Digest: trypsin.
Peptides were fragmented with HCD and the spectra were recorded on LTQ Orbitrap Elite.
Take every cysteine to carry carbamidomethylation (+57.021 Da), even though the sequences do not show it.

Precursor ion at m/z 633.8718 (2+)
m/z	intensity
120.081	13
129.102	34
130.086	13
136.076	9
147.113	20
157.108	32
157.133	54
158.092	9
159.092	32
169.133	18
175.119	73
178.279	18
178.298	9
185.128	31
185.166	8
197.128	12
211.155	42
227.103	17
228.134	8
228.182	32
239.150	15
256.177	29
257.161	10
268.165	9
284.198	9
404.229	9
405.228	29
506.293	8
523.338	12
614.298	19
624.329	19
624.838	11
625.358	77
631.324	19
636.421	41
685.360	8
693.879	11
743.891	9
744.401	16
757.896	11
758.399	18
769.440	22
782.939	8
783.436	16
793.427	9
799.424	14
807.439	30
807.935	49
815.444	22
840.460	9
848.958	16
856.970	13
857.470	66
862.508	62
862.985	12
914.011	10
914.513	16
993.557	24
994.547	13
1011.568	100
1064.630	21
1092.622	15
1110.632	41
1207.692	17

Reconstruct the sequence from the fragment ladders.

Precursor record: m/z 633.8718 | charge 2+ | neutral mass 1265.729 Da.

y fragments, read from the C-terminus, starting with one water and one proton (19.018):
y1 175.119: +156.101 = R
y3 405.228: +230.109 = maybe E + T, or M + V; order not shown
y5 631.324: +226.096 = maybe E + P; order not shown
y6 744.401: +113.077 = L/I
y7 815.444: +71.043 = A
y8 914.513: +99.069 = V
y9 1011.568: +97.055 = P
y10 1110.632: +99.064 = V
From the final y ion to the full peptide (MH+): 156.10 = R

Starting from a proton (1.007), the b series reads from the N-terminus:
b2 256.177: +255.170 = maybe R + V; order not shown
b ion 523.338: +267.161 = an unassigned stretch
b ion 636.421: +113.083 = L/I
b ion 862.508: +226.087 = maybe E + P; order not shown
b ion 993.557: +131.049 = M
b ion 1092.622: +99.065 = V
Taking water and the last b ion from MH+ leaves 156.10 = R

Combined: RVPVAL<226.087>MVR. These steps give only the mass of each gap. L stands for leucine or isoleucine, which have the same mass.

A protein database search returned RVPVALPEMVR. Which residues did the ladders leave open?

PE weighs 226.095, for the gap of 226.087.
Its calculated mass is 1265.728 Da, and the precursor gives 1265.729.

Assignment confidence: 0.99
Fragment matches: y1 = 175.12 | y3 = 405.23 | y5 = 631.32 | y6 = 744.40 | y7 = 815.44 | y8 = 914.51 | y9 = 1011.57 | y9++ = 506.29 | y10 = 1110.63 | b2 = 256.18 | b5 = 523.34 | b6 = 636.42 | b8 = 862.51 | b9 = 993.56 | b10 = 1092.62 | y1-H2O = 157.11 | y1-NH3 = 158.09 | y2-NH3 = 257.16 | y5-NH3 = 614.30 | y9-NH3 = 994.55 | b2-NH3 = 239.15 | a2 = 228.18 | a10 = 1064.63 | prec-NH3++ = 625.36 | internal AL-CO = 157.13 | internal VP-CO = 169.13 | internal AL = 185.13 | internal VP = 197.13 | internal PE = 227.10 | internal PVA = 268.17 | internal VAL = 284.20